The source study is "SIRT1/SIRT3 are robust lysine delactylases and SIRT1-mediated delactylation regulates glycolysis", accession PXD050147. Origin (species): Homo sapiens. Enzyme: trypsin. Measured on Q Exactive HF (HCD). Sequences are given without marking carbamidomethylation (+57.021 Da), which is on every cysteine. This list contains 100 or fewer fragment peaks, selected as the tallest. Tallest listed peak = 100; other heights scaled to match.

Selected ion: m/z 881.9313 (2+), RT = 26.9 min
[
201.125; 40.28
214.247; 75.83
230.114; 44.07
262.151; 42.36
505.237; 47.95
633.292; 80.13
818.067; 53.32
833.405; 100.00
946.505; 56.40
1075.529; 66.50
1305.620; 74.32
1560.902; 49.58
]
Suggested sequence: VETQTEELK[Lactyl]QNESR (confidence 75%)
Precursor neutral mass: 1761.848 Da
Identified fragments:
201.125  a_2
230.114  int(TQ)
262.151  y_2
505.237  y_4
633.292  y_5
833.405  y_6
946.505  y_7
1075.529  y_8
1305.620  y_10